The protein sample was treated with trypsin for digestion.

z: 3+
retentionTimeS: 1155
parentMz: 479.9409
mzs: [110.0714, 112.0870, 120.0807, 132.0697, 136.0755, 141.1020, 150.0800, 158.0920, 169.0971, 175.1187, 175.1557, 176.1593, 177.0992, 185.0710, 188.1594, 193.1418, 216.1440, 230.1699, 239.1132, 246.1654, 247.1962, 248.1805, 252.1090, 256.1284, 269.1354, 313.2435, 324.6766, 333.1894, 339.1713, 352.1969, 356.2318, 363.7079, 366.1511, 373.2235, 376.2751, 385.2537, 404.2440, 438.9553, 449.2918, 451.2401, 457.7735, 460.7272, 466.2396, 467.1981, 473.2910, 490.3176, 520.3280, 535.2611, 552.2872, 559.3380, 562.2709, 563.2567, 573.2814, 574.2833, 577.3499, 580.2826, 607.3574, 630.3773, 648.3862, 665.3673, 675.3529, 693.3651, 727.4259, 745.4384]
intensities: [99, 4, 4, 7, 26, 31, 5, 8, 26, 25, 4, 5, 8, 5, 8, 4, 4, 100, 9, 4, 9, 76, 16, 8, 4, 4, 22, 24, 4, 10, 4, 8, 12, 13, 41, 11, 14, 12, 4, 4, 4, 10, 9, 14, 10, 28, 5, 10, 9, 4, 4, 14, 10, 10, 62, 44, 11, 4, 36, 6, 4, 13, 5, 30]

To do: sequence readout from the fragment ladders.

At charge 3+, a precursor m/z of 479.9409 gives a neutral mass of 1436.801 Da.

y ladder (C-terminus first), start = water + proton (19.018):
y1 376.2751: +357.2573 = K(+229.16)
y2 490.3176: +114.0425 = N
y3 577.3499: +87.0323 = S
y4 648.3862: +71.0363 = A
y5 745.4384: +97.0522 = P
Interval from the last y ion to the full peptide (MH+): 692.37 = an unresolved gap

b series from the N-terminal end, starting value H+ (1.007):
b? 352.1969: +351.1896 = an unresolved gap
b? 466.2396: +114.0427 = N
b? 580.2826: +114.0430 = N
b? 693.3651: +113.0825 = L/I

What the steps support is (351.1896 Da)NNLPASNK(+229.16); they leave the rest open. Each L may be isoleucine.

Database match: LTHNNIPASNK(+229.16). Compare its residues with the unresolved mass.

351.1896 Da is LTH, whose residues add up to 351.191.
Calculated mass 1436.794 Da; observed 1436.801 Da.

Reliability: 0.99
Matched peaks: y(1) at 376.2751 | y(2) at 490.3176 | y(3) at 577.3499 | y(4) at 648.3862 | y(5) at 745.4384 | y(5)++ at 373.2235 | b(3) at 352.1969 | b(4) at 466.2396 | b(5) at 580.2826 | b(6) at 693.3651 | y(2)-NH3 at 473.2910 | y(3)-H2O at 559.3380 | y(4)-H2O at 630.3773 | y(5)-H2O at 727.4259 | b(5)-H2O at 562.2709 | b(5)-NH3 at 563.2567 | b(6)-H2O at 675.3529 | a(5) at 552.2872 | a(6) at 665.3673 | internal-PA-CO at 141.1020 | internal-PA at 169.0971 | internal-TH at 239.1132 | internal-HN at 252.1090 | internal-PAS at 256.1284 | internal-HNN at 366.1511 | internal-THNN at 467.1981 | imm H at 110.0714 | tag ion at 230.1699